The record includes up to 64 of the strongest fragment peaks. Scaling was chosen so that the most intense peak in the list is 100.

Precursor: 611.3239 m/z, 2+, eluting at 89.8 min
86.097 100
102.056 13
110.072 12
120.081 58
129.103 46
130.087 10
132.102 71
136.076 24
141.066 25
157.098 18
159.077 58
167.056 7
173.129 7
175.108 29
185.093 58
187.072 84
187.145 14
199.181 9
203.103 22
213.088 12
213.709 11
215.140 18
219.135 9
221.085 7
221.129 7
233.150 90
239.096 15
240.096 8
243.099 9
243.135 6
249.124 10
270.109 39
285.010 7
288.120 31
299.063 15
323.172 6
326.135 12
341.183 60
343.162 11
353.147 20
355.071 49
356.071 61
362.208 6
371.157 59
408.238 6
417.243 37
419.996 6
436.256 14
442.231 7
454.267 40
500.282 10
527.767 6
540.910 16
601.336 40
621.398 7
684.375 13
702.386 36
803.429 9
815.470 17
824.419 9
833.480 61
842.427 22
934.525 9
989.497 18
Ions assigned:
ion	m/z
y1 +L	132.102
y2 +T	233.150
y5 +KLF	621.398
y7 +PD	833.480
y7 2+	417.243
y8 +T	934.525
b2 +GE	187.072
b3 +T	288.120
b8	842.427
b9 +F	989.497
y2-H2O	215.140
y3-H2O	362.208
y7-H2O	815.470
y7-H2O 2+	408.238
b3-H2O	270.109
b4-H2O	371.157
b8-H2O	824.419
a2	159.077
int TT-CO	175.108
int PD-CO	185.093
int TT	203.103
int PD	213.088
int FT-CO	221.129
int FT	249.124
int PDK	341.183
int TPDK	442.231
int PDKL	454.267
int PDKLF	601.336
int PDKLFT	702.386
Imm-L/I	86.097
Imm-E	102.056
Imm-F	120.081
What it could be:
- GETTPDKLFTL, 99%
Elemental formula: C55H88N12O19
Theoretical neutral mass: 1220.6289 Da
Matched intensity: 70%
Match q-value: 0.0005
Protein's organism: Homo sapiens
Neutral mass: 1220.633 Da
Residues the ladder does not order: G1-E2, P5-D6, K7-L8

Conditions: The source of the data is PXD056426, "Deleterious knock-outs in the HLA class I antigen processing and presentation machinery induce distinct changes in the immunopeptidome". Species: Homo sapiens. Enzyme field: none; sample not digested. Note that the data were acquired on Q Exactive HF with HCD fragmentation.